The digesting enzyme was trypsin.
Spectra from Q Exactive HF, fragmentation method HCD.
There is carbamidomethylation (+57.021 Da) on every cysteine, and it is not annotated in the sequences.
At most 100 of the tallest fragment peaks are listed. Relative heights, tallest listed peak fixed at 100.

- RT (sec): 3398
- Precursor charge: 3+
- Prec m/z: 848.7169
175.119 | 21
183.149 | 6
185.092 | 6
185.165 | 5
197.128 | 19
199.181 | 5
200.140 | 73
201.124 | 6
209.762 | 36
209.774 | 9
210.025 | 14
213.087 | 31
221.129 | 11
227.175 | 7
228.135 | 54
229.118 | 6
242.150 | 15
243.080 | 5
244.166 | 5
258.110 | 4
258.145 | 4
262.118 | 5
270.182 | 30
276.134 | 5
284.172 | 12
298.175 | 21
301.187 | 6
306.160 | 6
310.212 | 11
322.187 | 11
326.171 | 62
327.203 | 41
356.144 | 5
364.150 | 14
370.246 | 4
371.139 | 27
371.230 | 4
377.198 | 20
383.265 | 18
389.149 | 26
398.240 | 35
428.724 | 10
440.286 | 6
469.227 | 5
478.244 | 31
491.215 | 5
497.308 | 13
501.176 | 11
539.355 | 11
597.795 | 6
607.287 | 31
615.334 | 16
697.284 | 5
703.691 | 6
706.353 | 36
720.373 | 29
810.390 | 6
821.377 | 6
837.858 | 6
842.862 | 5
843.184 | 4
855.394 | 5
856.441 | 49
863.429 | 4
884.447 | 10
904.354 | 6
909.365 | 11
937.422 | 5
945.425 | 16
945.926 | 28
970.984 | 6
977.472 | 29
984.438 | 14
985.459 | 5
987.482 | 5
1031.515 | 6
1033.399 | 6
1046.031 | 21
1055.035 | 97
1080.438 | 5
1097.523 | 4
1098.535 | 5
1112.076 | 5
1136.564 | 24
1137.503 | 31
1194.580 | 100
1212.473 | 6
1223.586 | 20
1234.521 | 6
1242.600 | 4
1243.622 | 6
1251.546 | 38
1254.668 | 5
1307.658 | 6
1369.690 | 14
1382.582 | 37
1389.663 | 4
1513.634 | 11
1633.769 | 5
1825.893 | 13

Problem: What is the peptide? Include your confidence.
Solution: NIVAVTGDGGFMMNCQELETAMR
Reliability: confident, 99%

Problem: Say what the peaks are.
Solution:
200.140,a2
228.135,b2
327.203,b3
1251.546,y10
1382.582,y11
398.240,b4
1137.503,y9
478.244,y4
607.287,y5
270.182,internal-VAV
977.472,y8
720.373,y6
175.119,y1
377.198,y3
383.265,internal-IVAV
497.308,b5
1513.634,y12
884.447,b10
306.160,y2
1031.515,b11
1234.521,y10-NH3
262.118,internal-GGF
371.230,internal-VAVT
370.246,a4
258.145,internal-VTG
Likely also present: EMQLPIYDPATDFR, charge 2, m/z 848.41; its peaks: y2 322.187, b3 389.149, y6 706.353, y7 821.377, y8 984.438, y9 1097.523, y10 1194.580, y11 1307.658